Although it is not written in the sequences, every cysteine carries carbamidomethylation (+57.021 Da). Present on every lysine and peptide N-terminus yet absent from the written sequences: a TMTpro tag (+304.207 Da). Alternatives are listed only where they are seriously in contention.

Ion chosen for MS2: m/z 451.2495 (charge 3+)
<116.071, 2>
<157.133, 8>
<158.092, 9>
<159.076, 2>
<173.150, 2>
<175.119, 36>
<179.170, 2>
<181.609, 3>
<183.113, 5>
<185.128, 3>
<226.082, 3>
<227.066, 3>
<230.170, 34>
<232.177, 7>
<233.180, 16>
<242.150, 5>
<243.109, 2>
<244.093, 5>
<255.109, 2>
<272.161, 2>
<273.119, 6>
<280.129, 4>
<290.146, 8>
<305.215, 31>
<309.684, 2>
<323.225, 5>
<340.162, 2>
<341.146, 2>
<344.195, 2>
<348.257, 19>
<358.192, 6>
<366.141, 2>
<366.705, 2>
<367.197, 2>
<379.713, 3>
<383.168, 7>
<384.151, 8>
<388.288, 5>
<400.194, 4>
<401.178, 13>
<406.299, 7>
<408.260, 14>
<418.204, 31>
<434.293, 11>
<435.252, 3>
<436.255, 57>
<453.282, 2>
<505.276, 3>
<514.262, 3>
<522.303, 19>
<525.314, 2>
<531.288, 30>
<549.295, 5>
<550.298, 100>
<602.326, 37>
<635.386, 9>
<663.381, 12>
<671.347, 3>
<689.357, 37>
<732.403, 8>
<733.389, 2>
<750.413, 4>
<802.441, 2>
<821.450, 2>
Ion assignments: 175.12 y1, 290.15 y2, 418.20 y3, 531.29 y4, 602.33 y5, 689.36 y6, 802.44 y7, 436.26 b1, 550.30 b2, 663.38 b3, 750.41 b4, 821.45 b5, 158.09 y1-NH3, 273.12 y2-NH3, 400.19 y3-H2O, 401.18 y3-NH3, 514.26 y4-NH3, 671.35 y6-H2O, 732.40 b4-H2O, 733.39 b4-NH3, 408.26 a1, 522.30 a2, 635.39 a3, 157.13 AI-CO internal, 159.08 SA internal, 185.13 AI internal, 242.15 IQ internal, 244.09 QD internal, 272.16 LSA internal, 305.22 whole tag
Best hit: MNLSAIQDR
How sure: confident, 99%
Also possible: none in contention
Modifications: only the fixed ones
Chemical formula: C50[13C]7H99N15[15N]2O18S
Monoisotopic mass: 1350.7250 Da
Share of listed intensity explained: 73%
Backbone bonds with an ion: 8 of 8
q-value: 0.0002
Precursor neutral mass: 1350.727 Da

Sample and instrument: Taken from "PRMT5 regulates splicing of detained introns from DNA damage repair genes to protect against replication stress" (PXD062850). The analysed material came from Homo sapiens. Proteins were cut into peptides with trypsin. How were the spectra acquired? On Orbitrap Eclipse, using HCD.